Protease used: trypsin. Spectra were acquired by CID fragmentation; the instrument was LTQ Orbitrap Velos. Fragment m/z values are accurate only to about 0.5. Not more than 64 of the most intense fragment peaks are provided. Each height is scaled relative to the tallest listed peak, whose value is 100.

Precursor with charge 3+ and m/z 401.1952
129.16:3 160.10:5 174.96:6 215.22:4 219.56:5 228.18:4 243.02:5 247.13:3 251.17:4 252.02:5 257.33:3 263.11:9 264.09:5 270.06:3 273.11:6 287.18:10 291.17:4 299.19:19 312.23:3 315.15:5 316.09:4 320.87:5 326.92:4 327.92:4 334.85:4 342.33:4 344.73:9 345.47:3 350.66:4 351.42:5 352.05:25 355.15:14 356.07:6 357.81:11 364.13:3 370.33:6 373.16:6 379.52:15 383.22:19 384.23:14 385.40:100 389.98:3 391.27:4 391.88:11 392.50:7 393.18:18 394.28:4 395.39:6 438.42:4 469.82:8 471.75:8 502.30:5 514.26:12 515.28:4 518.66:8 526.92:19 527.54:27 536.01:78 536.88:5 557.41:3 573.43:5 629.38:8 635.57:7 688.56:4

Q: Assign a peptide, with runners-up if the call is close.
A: MKLEADLHNM
Certainty: high, 99%
Other candidates: -

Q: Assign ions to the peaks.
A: 287.18 is b5^2+ | 344.73 is b6^2+ | 355.15 is b3-H2O | 357.81 is y9^3+ | 373.16 is b3 | 383.22 is y3-H2O | 471.75 is y8^2+ | 502.30 is b4 | 514.26 is y4 | 515.28 is y4 13C | 526.92 is b9^2+ or y9-H2O^2+ | 536.01 is y9^2+ | 573.43 is b5 | 629.38 is y5

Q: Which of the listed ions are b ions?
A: b3, b4, b5 and b6.

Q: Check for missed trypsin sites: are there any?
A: The number of missed sites is 1: after K2.

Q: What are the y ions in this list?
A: y4, y5, y8 and y9.

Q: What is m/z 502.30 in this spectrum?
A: The peak at m/z 502.30 is the ion b4, which here means the first 4 residues (MKLE), charge 1+.